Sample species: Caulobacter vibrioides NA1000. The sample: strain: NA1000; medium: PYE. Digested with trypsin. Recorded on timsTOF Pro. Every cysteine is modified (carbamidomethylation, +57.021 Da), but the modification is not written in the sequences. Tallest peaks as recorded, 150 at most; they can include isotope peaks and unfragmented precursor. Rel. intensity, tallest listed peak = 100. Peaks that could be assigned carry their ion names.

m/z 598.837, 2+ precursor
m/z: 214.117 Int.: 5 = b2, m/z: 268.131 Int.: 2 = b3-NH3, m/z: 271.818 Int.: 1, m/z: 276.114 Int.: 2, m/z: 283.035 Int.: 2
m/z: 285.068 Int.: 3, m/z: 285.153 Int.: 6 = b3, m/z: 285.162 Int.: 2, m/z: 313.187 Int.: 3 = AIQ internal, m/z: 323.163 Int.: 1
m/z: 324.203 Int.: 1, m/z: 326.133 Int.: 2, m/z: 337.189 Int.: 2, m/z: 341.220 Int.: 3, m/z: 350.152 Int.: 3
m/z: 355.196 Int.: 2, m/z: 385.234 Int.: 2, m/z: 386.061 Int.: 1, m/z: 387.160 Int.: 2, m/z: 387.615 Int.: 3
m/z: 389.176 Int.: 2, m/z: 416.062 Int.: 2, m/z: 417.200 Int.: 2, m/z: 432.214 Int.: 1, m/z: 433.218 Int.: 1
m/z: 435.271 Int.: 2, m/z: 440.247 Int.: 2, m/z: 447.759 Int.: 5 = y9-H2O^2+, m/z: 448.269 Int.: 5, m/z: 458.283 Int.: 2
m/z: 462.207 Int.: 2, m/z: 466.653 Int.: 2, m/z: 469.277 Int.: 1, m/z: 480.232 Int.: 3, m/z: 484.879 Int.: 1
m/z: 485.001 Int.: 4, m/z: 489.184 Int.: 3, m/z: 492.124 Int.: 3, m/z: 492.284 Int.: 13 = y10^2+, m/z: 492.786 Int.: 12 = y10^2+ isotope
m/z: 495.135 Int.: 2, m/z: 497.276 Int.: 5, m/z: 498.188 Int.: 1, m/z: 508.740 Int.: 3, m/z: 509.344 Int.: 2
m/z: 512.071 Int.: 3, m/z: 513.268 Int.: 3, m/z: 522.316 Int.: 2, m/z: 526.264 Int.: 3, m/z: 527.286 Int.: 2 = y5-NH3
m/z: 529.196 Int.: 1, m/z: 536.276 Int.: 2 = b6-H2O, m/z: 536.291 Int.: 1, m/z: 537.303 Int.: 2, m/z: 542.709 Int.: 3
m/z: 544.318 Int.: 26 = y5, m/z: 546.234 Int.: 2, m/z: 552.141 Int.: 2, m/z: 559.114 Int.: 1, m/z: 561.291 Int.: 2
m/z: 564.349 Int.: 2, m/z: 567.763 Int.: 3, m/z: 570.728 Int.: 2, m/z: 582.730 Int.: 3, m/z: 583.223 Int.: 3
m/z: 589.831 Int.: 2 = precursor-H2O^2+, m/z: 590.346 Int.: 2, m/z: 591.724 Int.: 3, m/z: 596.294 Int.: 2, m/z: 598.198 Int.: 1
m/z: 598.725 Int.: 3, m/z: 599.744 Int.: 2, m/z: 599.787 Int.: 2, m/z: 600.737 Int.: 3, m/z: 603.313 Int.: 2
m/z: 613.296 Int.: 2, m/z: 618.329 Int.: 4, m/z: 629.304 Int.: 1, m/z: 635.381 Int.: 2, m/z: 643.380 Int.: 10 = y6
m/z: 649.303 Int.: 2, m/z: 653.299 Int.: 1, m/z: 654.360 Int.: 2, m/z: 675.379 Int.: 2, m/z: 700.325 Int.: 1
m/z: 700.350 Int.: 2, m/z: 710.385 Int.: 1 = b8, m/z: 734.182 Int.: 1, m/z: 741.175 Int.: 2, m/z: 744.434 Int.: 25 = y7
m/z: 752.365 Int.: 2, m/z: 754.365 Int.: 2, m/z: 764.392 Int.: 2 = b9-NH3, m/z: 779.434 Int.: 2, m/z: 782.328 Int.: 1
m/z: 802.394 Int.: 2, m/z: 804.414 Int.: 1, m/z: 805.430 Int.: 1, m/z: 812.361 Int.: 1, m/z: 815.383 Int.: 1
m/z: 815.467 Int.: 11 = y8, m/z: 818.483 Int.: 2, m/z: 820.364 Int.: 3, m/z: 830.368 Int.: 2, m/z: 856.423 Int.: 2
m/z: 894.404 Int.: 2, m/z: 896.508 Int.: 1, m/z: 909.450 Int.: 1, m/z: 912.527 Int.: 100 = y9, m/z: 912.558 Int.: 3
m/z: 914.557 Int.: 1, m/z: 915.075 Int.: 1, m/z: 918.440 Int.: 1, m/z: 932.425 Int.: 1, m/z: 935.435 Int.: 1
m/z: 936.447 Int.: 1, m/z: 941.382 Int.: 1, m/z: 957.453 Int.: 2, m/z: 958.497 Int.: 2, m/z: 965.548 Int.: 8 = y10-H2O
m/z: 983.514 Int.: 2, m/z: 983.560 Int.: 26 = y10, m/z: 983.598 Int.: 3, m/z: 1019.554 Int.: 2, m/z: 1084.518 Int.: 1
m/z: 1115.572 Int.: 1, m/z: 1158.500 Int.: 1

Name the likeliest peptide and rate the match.
NVAPATVGAIQR 0.99

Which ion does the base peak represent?
Ion y9 is the peak at m/z 912.527: the last 9 residues (PATVGAIQR), charge 1+.